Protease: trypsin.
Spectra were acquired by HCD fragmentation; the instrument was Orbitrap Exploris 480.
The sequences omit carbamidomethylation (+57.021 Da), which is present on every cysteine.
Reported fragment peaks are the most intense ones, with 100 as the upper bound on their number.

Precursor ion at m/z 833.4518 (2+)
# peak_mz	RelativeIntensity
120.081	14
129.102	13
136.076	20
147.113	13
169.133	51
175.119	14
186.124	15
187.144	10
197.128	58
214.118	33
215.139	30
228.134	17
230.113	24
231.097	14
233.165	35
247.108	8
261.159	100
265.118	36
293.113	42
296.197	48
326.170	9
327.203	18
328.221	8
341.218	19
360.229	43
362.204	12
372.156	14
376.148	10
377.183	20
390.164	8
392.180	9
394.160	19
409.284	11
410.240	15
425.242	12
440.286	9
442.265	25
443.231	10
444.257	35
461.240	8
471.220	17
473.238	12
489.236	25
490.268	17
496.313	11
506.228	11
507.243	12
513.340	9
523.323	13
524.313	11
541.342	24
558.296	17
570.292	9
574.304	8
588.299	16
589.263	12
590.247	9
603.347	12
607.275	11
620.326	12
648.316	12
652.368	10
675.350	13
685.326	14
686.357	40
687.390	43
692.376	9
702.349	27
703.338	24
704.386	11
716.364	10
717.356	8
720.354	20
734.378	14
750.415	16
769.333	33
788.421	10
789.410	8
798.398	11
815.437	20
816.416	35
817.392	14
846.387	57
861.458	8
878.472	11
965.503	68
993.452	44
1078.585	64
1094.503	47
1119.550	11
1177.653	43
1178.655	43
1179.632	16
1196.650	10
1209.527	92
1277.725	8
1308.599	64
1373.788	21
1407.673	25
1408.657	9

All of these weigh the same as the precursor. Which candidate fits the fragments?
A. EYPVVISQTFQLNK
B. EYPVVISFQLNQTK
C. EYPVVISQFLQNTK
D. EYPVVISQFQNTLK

Option C. Matched b and y fragment ions: 14 for A, 14 for B, 16 for C and 14 for D.

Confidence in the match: high
Matched peaks: 120.08: immonium F, 129.10: y1-H2O, 136.08: immonium Y, 147.11: y1, 265.12: a2, 293.11: b2, 296.20: int PVV, 362.20: y3, 372.16: b3-H2O, 390.16: b3, 409.28: int PVVI, 461.24: a4, 471.22: b4-H2O, 473.24: y4-NH3, 489.24: b4, 490.27: y4, 496.31: int PVVIS, 570.29: b5-H2O, 588.30: b5, 603.35: y5, 687.39: y12++, 750.42: y6, 788.42: b7, 861.46: y7-NH3, 878.47: y7, 965.50: y8, 1078.59: y9, 1177.65: y10, 1178.66: y10 M+1, 1373.79: y12
Looks chimeric with: LFVVDTFCGANPATR (2+, m/z 834.41): 175.12: y1, 261.16: b2, 360.23: b3, 444.26: y4, 558.30: y5, 686.36: y7, 846.39: y8, 993.45: y9, 1094.50: y10, 1209.53: y11, 1308.60: y12, 1407.67: y13